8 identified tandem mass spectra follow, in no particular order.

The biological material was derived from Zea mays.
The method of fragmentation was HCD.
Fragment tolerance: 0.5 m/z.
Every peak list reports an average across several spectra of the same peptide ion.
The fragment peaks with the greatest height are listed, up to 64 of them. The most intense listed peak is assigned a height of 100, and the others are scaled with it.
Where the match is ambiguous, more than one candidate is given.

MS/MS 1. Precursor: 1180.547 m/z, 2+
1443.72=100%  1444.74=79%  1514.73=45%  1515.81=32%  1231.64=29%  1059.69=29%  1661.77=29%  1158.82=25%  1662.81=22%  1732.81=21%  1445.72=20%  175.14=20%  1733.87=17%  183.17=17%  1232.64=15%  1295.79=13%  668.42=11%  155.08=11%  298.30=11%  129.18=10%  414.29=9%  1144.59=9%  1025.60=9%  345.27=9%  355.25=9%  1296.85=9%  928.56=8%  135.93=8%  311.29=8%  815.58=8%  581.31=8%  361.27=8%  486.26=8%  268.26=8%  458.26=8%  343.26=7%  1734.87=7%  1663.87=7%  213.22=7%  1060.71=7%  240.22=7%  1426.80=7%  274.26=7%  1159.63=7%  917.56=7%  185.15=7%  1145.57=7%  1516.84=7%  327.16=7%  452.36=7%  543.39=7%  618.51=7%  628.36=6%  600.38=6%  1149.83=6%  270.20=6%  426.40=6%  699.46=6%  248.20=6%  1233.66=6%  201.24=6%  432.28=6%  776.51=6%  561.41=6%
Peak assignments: 155.08 b2; 175.14 y1; 240.22 a3; 268.26 b3; 327.16 a4; 355.25 b4; 581.31 y5; 600.38 a6; 628.36 b6; 668.42 y6; 699.46 b7; 815.58 y7; 917.56 b9; 928.56 y8; 1144.59 y10; 1145.57 y10+i; 1231.64 y11; 1232.64 y11+i; 1426.80 y13-NH3; 1443.72 y13; 1444.74 y13+i; 1514.73 y14; 1515.81 y14+i; 1661.77 y15; 1662.81 y15+i; 1732.81 y16; 1733.87 y16+i
Candidate: GPISC[+57.0215]LAFAPDSSELFSGSFDR (0.99)
Bond coverage: 14 of 21

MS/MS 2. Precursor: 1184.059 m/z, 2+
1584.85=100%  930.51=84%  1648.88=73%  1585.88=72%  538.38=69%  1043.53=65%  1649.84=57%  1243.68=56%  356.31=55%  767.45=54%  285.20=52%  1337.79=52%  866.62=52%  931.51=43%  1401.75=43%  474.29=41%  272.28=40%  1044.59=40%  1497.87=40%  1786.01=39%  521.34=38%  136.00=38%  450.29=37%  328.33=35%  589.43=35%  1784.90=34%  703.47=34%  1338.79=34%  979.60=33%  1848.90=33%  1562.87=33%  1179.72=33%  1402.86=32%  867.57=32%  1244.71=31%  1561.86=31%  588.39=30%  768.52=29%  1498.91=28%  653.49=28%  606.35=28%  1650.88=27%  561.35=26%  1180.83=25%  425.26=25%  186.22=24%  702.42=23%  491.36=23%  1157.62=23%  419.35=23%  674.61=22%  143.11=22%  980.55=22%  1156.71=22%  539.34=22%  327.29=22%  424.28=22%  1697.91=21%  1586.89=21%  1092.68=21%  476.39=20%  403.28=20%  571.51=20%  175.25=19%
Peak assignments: 136.00 Y immonium; 143.11 a2; 175.25 y1; 272.28 y2; 285.20 b3; 328.33 a4; 356.31 b4; 419.35 y3; 491.36 a5; 588.39 b6-H2O; 589.43 b6-NH3; 606.35 b6; 653.49 y5; 702.42 b7-NH3; 767.45 y6; 768.52 y6+i; 930.51 y7; 931.51 y7+i; 1043.53 y8; 1044.59 y8+i; 1156.71 y9; 1243.68 y10; 1244.71 y10+i; 1401.75 y12; 1402.86 y12+i; 1561.86 y13; 1562.87 y13+i; 1648.88 y14; 1649.84 y14+i; 1697.91 b16-NH3; 1784.90 b17-NH3; 1786.01 b17-NH3+i; 1848.90 y16
Candidate: GLNAYSISC[+57.0215]GTSLLYNSM[+15.9949]FPR (0.99)
Bond coverage: 16 of 20

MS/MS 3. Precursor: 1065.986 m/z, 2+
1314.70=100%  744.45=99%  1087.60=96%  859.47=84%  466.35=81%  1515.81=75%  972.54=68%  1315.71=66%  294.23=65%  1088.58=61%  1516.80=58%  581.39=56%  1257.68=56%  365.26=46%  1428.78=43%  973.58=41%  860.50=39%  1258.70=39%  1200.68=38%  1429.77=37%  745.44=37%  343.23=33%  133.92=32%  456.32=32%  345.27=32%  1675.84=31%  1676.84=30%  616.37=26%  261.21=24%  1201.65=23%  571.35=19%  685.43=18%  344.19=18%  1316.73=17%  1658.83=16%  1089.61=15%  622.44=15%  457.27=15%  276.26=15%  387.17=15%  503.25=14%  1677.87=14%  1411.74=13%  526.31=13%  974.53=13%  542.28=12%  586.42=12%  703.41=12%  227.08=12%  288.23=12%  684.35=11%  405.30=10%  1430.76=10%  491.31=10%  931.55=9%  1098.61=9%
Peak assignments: 276.26 y2-H2O; 294.23 y2; 365.26 y3; 456.32 b4; 466.35 y4; 581.39 y5; 616.37 b5; 685.43 b6-H2O; 703.41 b6; 744.45 y6; 745.44 y6+i; 859.47 y7; 860.50 y7+i; 931.55 b9; 972.54 y8; 973.58 y8+i; 1087.60 y9; 1088.58 y9+i; 1200.68 y10; 1201.65 y10+i; 1257.68 y11; 1258.70 y11+i; 1314.70 y12; 1315.71 y12+i; 1411.74 y13-NH3; 1428.78 y13; 1429.77 y13+i; 1515.81 y14; 1516.80 y14+i; 1658.83 y15-NH3; 1675.84 y15; 1676.84 y15+i
Candidate: IVDQC[+57.0215]SNGGLDLDYDTAFK (0.99)
Bond coverage: 14 of 18

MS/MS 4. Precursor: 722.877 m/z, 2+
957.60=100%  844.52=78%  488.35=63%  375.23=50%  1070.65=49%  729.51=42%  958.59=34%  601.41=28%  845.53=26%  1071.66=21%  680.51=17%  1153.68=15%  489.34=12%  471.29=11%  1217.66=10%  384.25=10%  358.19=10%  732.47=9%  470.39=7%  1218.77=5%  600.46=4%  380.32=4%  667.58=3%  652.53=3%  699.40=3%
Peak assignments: 358.19 b3-NH3; 375.23 b3; 384.25 y3-NH3; 471.29 b4-NH3 or y4-NH3; 488.35 y4 or b4; 600.46 y10-H2O(2+); 601.41 y5 or b5; 699.40 b6-NH3; 729.51 y6; 844.52 y7; 845.53 y7+i; 957.60 y8; 958.59 y8+i; 1070.65 y9; 1071.66 y9+i; 1217.66 y10; 1218.77 y10+i
Candidate: INM[+15.9949]ILDQLSPER (0.99)
Bond coverage: 5 of 11

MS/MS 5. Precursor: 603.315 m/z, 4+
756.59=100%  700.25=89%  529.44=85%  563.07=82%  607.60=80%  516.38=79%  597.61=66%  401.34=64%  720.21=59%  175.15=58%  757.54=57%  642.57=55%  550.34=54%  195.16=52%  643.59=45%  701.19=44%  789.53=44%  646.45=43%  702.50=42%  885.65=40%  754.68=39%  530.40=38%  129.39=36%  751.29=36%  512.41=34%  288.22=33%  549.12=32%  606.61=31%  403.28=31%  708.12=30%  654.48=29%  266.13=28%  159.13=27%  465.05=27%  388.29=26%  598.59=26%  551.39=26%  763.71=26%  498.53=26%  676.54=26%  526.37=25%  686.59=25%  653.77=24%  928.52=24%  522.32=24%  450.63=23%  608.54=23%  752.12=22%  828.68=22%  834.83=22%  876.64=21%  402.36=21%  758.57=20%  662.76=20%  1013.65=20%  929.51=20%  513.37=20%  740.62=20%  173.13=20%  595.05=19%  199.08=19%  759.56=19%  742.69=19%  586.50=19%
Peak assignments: 175.15 y1; 195.16 b2; 266.13 b3; 288.22 y2; 401.34 y3; 402.36 y3+i; 403.28 b4; 465.05 b9(2+); 522.32 a5; 529.44 y4; 530.40 y4+i; 550.34 b5; 551.39 b5+i; 563.07 b11(2+); 606.61 b12(2+); 642.57 y5; 720.21 b14(2+); 756.59 y6; 757.54 y6+i; 763.71 b15(2+); 885.65 y7; 928.52 b9
Candidate: GHAHFPGSHPVSLNSENLQLLR (0.99)
Bond coverage: 15 of 21

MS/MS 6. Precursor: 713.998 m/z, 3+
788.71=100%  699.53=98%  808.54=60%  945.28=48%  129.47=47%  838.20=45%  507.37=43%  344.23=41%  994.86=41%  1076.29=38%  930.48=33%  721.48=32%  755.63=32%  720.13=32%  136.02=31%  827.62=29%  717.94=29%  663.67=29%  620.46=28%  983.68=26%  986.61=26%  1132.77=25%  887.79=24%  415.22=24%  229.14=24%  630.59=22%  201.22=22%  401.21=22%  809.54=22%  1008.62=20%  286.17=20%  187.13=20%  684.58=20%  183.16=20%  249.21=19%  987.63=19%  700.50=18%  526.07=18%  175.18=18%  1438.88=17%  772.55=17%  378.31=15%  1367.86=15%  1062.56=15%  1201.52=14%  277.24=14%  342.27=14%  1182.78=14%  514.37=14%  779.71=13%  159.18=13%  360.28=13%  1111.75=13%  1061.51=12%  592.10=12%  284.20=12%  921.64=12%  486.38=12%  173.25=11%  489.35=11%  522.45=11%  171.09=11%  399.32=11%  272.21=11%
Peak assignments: 175.18 y1; 272.21 y2-NH3; 342.27 y3-H2O; 360.28 y3; 489.35 y4-H2O; 507.37 y4; 522.45 b10-H2O(2+); 620.46 y5; 663.67 y12(2+); 721.48 y6; 808.54 y7; 809.54 y7+i; 921.64 y8; 930.48 b9; 983.68 b19(2+); 1008.62 y9; 1061.51 b10; 1201.52 b12-H2O
Candidate: KPGDDMNGDMASLSTLFANR (0.99)
Bond coverage: 11 of 19

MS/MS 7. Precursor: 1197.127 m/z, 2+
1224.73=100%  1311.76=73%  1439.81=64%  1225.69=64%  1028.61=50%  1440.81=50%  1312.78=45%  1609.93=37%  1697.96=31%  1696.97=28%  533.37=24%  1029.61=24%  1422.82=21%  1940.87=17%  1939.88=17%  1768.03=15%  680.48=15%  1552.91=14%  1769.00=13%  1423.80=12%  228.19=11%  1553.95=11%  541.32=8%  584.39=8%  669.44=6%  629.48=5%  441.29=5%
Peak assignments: 533.37 y5; 669.44 a7; 680.48 y6 or b7-NH3; 1028.61 y10; 1029.61 y10+i; 1224.73 y12; 1225.69 y12+i; 1311.76 y13; 1312.78 y13+i; 1422.82 y14-NH3; 1423.80 y14-NH3+i; 1439.81 y14; 1440.81 y14+i; 1552.91 y15; 1553.95 y15+i; 1609.93 y16; 1696.97 y17; 1697.96 y17+i; 1768.03 y18; 1769.00 y18+i; 1939.88 y20; 1940.87 y20+i
Candidate: ILQVGDASGIQSPVSFGGFGSLTR (0.90)
Bond coverage: 10 of 23

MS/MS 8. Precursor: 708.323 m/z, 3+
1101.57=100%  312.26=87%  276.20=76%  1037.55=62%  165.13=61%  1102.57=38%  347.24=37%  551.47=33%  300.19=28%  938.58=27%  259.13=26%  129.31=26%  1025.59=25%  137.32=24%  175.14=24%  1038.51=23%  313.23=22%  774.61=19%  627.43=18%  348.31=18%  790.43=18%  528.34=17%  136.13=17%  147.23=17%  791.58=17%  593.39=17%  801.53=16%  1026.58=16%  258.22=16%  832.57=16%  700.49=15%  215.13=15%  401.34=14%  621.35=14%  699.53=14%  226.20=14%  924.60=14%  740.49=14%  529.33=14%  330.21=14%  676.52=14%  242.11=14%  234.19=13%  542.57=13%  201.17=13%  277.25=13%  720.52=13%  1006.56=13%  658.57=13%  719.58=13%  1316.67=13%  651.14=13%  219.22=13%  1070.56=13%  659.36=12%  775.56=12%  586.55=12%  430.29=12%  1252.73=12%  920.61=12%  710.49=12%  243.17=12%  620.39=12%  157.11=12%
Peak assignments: 175.14 y1; 258.22 b2-H2O; 259.13 b2-NH3; 276.20 b2; 312.26 y2; 330.21 b3-NH3; 347.24 b3; 528.34 y4; 551.47 y9(2+); 627.43 y5; 700.49 y12-H2O(2+); 790.43 b7-NH3; 832.57 y14(2+); 924.60 y16(2+); 1101.57 y9; 1102.57 y9+i; 1316.67 y11
Candidate: FQALDMTSQPTEM[+15.9949]VTDHR (0.99)
Bond coverage: 9 of 17